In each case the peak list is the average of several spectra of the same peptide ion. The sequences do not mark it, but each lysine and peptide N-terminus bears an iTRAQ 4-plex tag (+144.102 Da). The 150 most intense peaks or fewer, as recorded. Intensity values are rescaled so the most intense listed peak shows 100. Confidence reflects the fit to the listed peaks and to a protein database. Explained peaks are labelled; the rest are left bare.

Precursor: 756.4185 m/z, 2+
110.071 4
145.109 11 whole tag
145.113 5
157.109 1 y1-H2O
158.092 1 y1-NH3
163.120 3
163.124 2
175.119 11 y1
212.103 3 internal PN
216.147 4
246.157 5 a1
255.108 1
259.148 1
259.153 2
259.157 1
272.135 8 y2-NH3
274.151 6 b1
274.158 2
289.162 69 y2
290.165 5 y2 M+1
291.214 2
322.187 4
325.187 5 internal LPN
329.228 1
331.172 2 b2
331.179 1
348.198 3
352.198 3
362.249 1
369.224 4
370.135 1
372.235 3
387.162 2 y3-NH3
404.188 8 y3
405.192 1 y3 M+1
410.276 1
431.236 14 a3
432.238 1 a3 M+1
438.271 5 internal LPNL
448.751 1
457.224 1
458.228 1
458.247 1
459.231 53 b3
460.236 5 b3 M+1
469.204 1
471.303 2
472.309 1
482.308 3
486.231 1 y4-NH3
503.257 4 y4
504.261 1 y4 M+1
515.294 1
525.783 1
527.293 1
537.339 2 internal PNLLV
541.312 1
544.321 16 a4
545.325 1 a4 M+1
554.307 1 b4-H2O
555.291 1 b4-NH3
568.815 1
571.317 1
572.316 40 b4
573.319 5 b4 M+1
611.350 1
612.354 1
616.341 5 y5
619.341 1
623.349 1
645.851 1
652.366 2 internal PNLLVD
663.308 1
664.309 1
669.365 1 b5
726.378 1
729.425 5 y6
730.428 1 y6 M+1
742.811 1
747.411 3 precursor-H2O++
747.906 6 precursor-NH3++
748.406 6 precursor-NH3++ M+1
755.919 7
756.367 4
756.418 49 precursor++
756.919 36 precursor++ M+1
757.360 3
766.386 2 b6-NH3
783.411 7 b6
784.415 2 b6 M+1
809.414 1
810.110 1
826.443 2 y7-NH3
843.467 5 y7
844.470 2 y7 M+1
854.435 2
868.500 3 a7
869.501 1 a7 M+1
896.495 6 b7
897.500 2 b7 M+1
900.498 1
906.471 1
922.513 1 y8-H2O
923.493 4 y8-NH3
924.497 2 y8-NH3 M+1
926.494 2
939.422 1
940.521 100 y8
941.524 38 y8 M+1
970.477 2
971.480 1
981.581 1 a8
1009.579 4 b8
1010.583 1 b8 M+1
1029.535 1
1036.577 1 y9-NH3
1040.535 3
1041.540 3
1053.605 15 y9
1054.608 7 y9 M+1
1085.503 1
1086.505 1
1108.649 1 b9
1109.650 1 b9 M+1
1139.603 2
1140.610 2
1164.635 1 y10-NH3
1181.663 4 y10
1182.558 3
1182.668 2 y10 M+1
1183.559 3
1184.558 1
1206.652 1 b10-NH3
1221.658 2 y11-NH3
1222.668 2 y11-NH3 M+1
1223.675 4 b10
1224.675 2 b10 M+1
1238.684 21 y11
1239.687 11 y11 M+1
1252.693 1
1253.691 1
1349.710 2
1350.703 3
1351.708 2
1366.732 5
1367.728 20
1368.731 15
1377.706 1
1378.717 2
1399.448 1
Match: EGQLPNLLVDNR
Assignment confidence: very strong
Other possibilities: none
Theoretical neutral mass: 1510.8225 Da

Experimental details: Sample organism: Plasmodium falciparum. Note that fragmentation was by HCD.